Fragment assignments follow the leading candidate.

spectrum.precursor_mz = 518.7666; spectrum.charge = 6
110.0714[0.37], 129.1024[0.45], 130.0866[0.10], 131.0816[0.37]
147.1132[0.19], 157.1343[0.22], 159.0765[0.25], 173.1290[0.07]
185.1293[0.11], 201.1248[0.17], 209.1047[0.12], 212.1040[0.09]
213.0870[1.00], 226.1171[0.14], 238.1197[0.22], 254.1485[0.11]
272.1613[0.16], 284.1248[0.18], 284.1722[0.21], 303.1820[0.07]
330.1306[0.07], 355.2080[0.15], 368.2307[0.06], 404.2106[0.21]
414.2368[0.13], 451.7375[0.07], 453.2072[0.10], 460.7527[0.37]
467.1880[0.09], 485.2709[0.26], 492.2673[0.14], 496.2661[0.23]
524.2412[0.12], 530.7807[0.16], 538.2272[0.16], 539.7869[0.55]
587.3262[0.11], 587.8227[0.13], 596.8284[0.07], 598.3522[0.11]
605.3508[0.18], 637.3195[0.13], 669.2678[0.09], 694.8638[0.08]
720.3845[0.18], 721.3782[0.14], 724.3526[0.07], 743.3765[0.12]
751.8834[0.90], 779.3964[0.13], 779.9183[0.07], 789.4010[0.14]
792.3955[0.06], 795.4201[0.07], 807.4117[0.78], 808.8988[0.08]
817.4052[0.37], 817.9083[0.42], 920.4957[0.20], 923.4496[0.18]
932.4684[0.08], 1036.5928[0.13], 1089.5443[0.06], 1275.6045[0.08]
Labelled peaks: 807.4117 y7 | 539.7869 y10^2 | 129.1024 y1-18 | 817.9083 b16^2 | 460.7527 y8^2 | 110.0714 Imm-H | 131.0816 SA-28 internal | 485.2709 b5 | 159.0765 SA internal | 496.2661 y9^2 | 157.1343 AL-28 internal | 238.1197 y4-17^2 | 284.1722 y2 | 404.2106 y7^2 | 920.4957 y8 | 147.1132 y1 | 720.3845 y6 | 923.4496 b18^2 | 605.3508 y5 | 201.1248 LS internal | 530.7807 y10-18^2 | 272.1613 ALS internal | 355.2080 y3 | 492.2673 y4 | 789.4010 y7-18 | 414.2368 b4 | 779.3964 b8-17 | 587.8227 b12^2 | 743.3765 b15-18^2 | 209.1047 AH internal | 587.3262 y11-18^2 | 598.3522 b6 | 254.1485 ALS-18 internal | 185.1293 AL internal | 453.2072 SDLH internal | 130.0866 y1-17 | 212.1040 PN internal | 467.1880 HVDD internal | 808.8988 b16-18^2 | 694.8638 b14^2 | 303.1820 y5^2 | 451.7375 y8-18^2 | 173.1290 LS-28 internal | 330.1306 VDD internal
Assignment: KVADALTN(-17.03)AVAHVDDMPNALSALSDLHAHK (0.70)

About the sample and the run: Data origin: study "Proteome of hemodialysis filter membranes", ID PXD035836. The sample material stems from Homo sapiens. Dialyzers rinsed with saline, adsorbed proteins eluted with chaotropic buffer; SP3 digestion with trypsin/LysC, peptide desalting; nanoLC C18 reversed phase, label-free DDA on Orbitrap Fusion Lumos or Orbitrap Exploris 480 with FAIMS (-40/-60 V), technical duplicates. Experimental condition: material: hemodialysis membrane eluate; clinical group: end stage renal disease; treatment: hemodialysis; extract: chaotropic buffer elution; time: day 5; method: Orbitrap Exploris 480 with FAIMS. Digestion was done with trypsin. Fragmentation was carried out by HCD.